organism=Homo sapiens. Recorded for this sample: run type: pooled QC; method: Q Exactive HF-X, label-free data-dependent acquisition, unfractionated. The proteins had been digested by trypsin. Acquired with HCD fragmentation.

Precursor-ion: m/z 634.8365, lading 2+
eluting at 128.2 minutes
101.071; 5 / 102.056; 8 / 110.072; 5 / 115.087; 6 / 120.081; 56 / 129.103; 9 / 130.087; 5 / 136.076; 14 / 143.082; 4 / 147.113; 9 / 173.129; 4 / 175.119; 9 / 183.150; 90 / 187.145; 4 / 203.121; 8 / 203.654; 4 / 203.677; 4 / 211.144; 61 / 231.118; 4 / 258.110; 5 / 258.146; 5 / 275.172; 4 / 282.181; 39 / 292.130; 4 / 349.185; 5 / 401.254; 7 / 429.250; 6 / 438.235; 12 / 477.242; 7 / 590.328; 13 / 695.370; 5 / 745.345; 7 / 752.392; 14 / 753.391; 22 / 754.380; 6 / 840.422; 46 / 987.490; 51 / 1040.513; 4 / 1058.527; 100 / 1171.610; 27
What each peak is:
| m/z | ion |
|---|---|
| 175.119 | y1 |
| 349.185 | y3 |
| 477.242 | y4 |
| 590.328 | y5 |
| 753.391 | y6 |
| 840.422 | y7 |
| 987.490 | y8 |
| 1058.527 | y9 |
| 1171.610 | y10 |
| 211.144 | b2 |
| 282.181 | b3 |
| 429.250 | b4 |
| 1040.513 | y9-H2O |
| 183.150 | a2 |
| 401.254 | a4 |
| 101.071 | imm(Q) |
| 120.081 | imm(F) |
| 136.076 | imm(Y) |
Sequence: PLAFSYLQSSR
Estimated confidence: 99%
Calculated mass: 1267.6561 Da
Bond coverage: 9 of 10
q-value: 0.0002
Order not shown by the fragments: none